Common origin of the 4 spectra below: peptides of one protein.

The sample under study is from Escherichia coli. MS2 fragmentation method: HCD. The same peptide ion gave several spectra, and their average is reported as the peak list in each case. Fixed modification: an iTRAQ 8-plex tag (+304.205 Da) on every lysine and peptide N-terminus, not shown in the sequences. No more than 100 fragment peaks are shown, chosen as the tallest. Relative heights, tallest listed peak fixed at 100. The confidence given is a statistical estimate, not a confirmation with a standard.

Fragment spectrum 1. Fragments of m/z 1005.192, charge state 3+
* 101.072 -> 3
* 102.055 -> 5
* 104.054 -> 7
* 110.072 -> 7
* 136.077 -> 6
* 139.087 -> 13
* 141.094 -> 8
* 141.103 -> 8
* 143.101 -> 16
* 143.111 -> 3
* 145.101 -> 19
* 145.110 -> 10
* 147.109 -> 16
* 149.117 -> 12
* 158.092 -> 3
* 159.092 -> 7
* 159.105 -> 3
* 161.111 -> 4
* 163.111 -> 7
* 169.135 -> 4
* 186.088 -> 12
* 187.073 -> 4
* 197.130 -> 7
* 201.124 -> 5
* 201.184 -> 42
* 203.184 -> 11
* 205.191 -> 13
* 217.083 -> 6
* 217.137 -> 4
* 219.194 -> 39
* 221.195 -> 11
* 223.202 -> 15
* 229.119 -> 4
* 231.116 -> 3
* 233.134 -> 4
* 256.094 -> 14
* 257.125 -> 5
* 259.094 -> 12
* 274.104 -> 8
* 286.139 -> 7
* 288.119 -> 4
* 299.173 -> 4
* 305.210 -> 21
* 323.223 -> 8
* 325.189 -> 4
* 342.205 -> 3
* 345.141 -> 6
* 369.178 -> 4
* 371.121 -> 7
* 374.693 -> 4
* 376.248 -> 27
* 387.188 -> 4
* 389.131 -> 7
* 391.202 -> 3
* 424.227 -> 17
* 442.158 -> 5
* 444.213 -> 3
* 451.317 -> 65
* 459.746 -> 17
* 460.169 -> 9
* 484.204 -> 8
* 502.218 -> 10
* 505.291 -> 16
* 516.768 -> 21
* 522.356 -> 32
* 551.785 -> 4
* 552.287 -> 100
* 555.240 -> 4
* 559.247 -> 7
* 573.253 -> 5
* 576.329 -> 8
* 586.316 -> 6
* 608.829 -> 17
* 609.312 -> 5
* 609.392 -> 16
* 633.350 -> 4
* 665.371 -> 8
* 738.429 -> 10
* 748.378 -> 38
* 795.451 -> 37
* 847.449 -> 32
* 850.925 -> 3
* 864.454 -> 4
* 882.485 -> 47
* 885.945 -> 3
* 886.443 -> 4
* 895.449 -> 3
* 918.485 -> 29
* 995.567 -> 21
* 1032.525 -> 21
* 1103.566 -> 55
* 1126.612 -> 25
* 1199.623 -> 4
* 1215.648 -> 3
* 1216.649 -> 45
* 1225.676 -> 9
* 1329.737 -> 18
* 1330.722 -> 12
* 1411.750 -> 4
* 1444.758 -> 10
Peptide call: AEAGDVANAILDGTDAVMLSGESAK
Match probability: 99%
Competing matches: n/a
Fragment assignments: {"y1": 451.317, "y2": 522.356, "y3": 609.392, "y4": 738.429, "y5": 795.451, "y6": 882.485, "y7": 995.567, "y8": 1126.612, "y9": 1225.676, "y11": 1411.750, "b1": 376.248, "b2": 505.291, "b3": 576.329, "b4": 633.350, "b5": 748.378, "b6": 847.449, "b7": 918.485, "b8": 1032.525, "b9": 1103.566, "b10": 1216.649, "b11": 1329.737, "b12": 1444.758, "b10-NH3": 1199.623, "int AN-CO": 158.092, "int AN": 186.088, "int DA": 187.073, "int LS": 201.124, "int TD": 217.083, "int LD": 229.119, "int VM": 231.116, "int DGT-H2O": 256.094, "int ANA": 257.125, "int DGT": 274.104, "int DVA": 286.139, "int TDA": 288.119, "int NAI": 299.173, "int ILD": 342.205, "int GTDA": 345.141, "int LDGT": 387.188, "int DGTD": 389.131, "immonium E": 102.055, "immonium M": 104.054, "intact tag": 305.210, "b11 isotope": 1330.722}

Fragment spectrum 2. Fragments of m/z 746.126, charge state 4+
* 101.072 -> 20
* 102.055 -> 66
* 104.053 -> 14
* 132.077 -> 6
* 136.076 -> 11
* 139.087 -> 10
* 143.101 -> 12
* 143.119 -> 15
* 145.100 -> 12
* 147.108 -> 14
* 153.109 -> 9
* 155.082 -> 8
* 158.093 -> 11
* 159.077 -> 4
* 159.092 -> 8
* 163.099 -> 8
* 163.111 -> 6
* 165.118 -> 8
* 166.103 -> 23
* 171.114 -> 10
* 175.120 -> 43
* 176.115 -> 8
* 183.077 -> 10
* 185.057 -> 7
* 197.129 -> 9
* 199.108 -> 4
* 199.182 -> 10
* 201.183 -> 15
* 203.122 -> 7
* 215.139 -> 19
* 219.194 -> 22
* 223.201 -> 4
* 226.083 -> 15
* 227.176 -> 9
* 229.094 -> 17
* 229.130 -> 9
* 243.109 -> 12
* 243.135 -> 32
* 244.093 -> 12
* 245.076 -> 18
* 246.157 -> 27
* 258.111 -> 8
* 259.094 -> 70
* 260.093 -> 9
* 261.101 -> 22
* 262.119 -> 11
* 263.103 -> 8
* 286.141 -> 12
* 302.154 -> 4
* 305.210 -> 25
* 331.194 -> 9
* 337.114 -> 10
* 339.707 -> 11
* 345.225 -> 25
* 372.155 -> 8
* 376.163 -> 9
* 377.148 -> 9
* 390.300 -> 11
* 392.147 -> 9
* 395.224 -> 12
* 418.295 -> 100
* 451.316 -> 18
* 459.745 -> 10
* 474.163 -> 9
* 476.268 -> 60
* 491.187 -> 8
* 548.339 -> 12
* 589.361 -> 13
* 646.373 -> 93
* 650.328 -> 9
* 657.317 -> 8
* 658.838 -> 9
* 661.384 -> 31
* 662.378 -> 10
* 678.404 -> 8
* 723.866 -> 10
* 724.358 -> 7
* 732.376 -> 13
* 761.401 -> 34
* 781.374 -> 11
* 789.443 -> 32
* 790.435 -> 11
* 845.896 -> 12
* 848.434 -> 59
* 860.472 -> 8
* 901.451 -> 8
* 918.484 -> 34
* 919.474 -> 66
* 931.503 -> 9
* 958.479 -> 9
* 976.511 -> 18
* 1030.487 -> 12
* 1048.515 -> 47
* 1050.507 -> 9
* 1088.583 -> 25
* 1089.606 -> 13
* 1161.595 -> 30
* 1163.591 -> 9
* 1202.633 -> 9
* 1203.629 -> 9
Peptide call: IENQEGLNNFDEILEASDGIMVAR
Match probability: 99%
Competing matches: n/a
Fragment assignments: {"y1": 175.120, "y2": 246.157, "y3": 345.225, "y4": 476.268, "y6": 646.373, "y7": 761.401, "y8": 848.434, "y9": 919.474, "y10": 1048.515, "y11": 1161.595, "b1": 418.295, "b3": 661.384, "b4": 789.443, "b5": 918.484, "b7": 1088.583, "b8": 1202.633, "y1-NH3": 158.093, "y2-NH3": 229.130, "b5-NH3": 901.451, "b6-NH3": 958.479, "a1": 390.300, "int GL-CO": 143.119, "int AS": 159.077, "int GL": 171.114, "int IL-CO": 199.182, "int EI-CO": 215.139, "int EN-H2O": 226.083, "int IL": 227.176, "int NN": 229.094, "int NQ": 243.109, "int EI": 243.135, "int EN": 244.093, "int DE": 245.076, "int QE": 258.111, "int SDG": 260.093, "int NF": 262.119, "int FD": 263.103, "int DGI": 286.141, "int GIM": 302.154, "int ENQ": 372.155, "int NNF": 376.163, "int NFD": 377.148, "int FDE": 392.147, "int NNFD": 491.187, "immonium Q": 101.072, "immonium E": 102.055, "immonium M": 104.053, "intact tag": 305.210, "b3 isotope": 662.378, "b4 isotope": 790.435, "b8 isotope": 1203.629}

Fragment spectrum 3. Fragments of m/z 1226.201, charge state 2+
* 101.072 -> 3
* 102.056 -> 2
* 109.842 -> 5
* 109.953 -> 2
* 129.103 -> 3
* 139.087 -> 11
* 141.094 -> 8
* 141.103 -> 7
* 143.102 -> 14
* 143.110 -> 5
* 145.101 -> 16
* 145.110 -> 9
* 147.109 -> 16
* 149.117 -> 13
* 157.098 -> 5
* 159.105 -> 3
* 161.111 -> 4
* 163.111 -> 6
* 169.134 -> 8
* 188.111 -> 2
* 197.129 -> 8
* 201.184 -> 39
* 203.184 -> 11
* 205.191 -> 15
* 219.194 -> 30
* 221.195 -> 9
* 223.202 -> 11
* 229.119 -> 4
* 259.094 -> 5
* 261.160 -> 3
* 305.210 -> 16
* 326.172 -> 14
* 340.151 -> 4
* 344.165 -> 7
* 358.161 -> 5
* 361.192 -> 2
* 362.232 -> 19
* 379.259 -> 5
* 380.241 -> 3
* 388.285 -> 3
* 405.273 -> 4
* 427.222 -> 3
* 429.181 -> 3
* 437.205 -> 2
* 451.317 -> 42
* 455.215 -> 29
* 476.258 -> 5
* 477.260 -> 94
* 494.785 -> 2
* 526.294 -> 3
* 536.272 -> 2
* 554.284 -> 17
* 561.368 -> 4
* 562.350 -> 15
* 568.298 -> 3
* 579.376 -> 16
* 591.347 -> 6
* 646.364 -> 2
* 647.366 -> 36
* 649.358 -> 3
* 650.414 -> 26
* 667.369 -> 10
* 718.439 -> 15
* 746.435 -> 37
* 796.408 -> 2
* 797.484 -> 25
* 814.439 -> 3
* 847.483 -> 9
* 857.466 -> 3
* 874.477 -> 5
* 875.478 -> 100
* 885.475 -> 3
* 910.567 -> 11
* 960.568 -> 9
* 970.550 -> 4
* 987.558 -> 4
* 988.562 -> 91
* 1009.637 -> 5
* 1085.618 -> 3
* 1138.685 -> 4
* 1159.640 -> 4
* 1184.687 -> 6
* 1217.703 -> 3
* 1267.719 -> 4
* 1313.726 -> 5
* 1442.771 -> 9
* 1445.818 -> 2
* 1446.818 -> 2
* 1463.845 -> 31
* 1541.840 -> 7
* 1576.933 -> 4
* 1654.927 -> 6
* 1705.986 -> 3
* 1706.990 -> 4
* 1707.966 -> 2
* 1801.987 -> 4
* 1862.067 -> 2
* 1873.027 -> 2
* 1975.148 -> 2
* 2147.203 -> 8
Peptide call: GDLGVEIPVEEVIFAQK
Match probability: 99%
Competing matches: n/a
Fragment assignments: {"y1": 451.317, "y2": 579.376, "y3": 650.414, "y4": 797.484, "y5": 910.567, "y6": 1009.637, "y7": 1138.685, "y8": 1267.719, "y10": 1463.845, "y11": 1576.933, "y12": 1705.986, "y14": 1862.067, "y15": 1975.148, "b1": 362.232, "b2": 477.260, "b4": 647.366, "b5": 746.435, "b6": 875.478, "b7": 988.562, "b8": 1085.618, "b9": 1184.687, "b10": 1313.726, "b11": 1442.771, "b12": 1541.840, "b13": 1654.927, "b14": 1801.987, "b15": 1873.027, "y2-H2O": 561.368, "y10-H2O": 1445.818, "y10-NH3": 1446.818, "b6-H2O": 857.466, "b7-H2O": 970.550, "a3": 562.350, "a5": 718.439, "a6": 847.483, "a7": 960.568, "int GV-CO": 129.103, "int GV": 157.098, "int PV-CO": 169.134, "int PV": 197.129, "int DL": 229.119, "int EE": 259.094, "int IF": 261.160, "int PVE": 326.172, "int VEE-H2O": 340.151, "int VEE": 358.161, "int PVEE": 455.215, "int PVEEV": 554.284, "int PVEEVI": 667.369, "immonium Q": 101.072, "immonium E": 102.056, "intact tag": 305.210, "y12 isotope": 1706.990, "y12 2nd isotope": 1707.966}

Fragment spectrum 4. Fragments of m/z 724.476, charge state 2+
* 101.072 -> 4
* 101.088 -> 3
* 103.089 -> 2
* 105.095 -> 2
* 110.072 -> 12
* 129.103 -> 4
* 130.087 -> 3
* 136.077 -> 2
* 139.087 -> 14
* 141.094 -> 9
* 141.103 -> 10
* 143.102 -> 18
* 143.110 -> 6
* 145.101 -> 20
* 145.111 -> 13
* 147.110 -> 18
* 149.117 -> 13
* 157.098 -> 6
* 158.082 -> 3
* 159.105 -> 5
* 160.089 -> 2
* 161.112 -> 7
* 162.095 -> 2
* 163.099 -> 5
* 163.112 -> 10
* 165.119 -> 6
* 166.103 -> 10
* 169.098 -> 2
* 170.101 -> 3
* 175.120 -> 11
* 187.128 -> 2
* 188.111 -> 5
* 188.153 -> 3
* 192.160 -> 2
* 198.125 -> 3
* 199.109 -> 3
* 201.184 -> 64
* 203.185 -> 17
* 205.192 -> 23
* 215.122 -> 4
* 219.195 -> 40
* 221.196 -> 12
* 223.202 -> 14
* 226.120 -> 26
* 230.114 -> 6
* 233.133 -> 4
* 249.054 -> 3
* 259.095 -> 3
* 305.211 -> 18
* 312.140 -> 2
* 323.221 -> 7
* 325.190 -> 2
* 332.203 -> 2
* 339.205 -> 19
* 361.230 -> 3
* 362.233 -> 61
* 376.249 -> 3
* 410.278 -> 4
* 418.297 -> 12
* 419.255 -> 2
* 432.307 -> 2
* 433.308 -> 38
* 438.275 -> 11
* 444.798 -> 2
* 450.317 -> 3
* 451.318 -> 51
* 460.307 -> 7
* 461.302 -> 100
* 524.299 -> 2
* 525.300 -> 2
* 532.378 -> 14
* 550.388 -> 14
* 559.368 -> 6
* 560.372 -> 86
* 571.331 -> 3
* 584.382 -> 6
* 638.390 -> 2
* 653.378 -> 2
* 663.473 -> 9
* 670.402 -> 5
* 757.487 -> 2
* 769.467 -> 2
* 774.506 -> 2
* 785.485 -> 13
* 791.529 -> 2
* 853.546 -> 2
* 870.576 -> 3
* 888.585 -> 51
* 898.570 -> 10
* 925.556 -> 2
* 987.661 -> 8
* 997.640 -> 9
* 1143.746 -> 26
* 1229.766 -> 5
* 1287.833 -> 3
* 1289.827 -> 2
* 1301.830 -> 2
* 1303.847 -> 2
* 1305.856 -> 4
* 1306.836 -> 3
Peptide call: GVVPQLVK
Match probability: 99%
Competing matches: n/a
Fragment assignments: {"y1": 451.318, "y2": 550.388, "y3": 663.473, "y4": 791.529, "y5": 888.585, "y5 2+": 444.798, "y6": 987.661, "b1": 362.233, "b2": 461.302, "b3": 560.372, "b5": 785.485, "b6": 898.570, "b7": 997.640, "y4-NH3": 774.506, "a2": 433.308, "a3": 532.378, "a5": 757.487, "a6": 870.576, "int PQ-CO": 198.125, "int PQ": 226.120, "int VPQ": 325.190, "int PQL": 339.205, "int VPQL": 438.275, "immonium Q": 101.072, "intact tag": 305.211}

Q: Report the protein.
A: Pyruvate kinase I (pykF, P0AD61).

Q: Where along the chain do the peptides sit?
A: IENQEGLNNFDEILEASDGIMVAR (221-244), GDLGVEIPVEEVIFAQK (245-261), AEAGDVANAILDGTDAVMLSGESAK (293-317), GVVPQLVK (414-421).

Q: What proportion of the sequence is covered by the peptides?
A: 16% of the sequence (74 out of 470 residues).